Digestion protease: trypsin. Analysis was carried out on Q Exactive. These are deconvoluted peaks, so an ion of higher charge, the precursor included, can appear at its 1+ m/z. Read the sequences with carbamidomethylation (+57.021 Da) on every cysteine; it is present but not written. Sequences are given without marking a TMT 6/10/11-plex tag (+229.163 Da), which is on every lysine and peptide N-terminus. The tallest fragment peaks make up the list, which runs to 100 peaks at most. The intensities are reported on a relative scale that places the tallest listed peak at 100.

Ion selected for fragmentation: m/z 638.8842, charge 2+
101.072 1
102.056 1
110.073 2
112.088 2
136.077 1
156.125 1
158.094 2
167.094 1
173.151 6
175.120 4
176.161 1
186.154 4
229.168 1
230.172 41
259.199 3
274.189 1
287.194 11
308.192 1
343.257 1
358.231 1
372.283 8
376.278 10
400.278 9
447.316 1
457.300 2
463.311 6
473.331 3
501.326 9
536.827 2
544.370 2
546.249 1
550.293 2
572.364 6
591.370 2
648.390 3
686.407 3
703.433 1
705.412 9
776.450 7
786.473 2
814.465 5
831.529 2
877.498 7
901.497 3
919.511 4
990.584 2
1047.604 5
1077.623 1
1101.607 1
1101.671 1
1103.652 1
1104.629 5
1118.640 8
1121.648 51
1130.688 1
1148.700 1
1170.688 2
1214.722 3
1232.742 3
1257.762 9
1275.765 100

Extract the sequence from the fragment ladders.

A precursor at m/z 638.8842 with charge 2+ means a neutral mass of 1275.754 Da.

y ions read from the C-terminal end; the starting point is water plus a proton (19.018):
y1 376.278: +357.260 = K(+229.16)
y2 463.311: +87.033 = S
y3 591.370: +128.059 = Q
y4 648.390: +57.020 = G
y5 705.412: +57.022 = G
y6 776.450: +71.038 = A
y7 877.498: +101.048 = T
y8 990.584: +113.086 = L/I
Delta (MH+ - last y): 286.18 = G with the terminal +229.16

b series, read from the N-terminus, beginning at a proton (1.007):
b1 287.194: +286.187 = G with the terminal +229.16
b2 400.278: +113.084 = L/I
b3 501.326: +101.048 = T
b4 572.364: +71.038 = A
b? 686.407: +114.043 = perhaps N, or G + G
b? 814.465: +128.058 = Q
b? 901.497: +87.032 = S
Taking water and the last b ion from MH+ leaves 357.25 = K(+229.16)

This spectrum was matched to GLTAGGQSK, which has a computed mass of 1275.755 Da. The ladders do not distinguish L from I.

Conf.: very strong, 99%
Fragment matches:
  376.278 y1 +K
  463.311 y2 +S
  591.370 y3 +Q
  648.390 y4 +G
  705.412 y5 +G
  776.450 y6 +A
  877.498 y7 +T
  990.584 y8 +L
  287.194 b1 +G
  400.278 b2 +L
  501.326 b3 +T
  572.364 b4 +A
  686.407 b6 +GG
  814.465 b7 +Q
  901.497 b8 +S
  259.199 a1
  372.283 a2
  473.331 a3
  544.370 a4
  786.473 a7
  101.072 imm. Q
  230.172 tag ion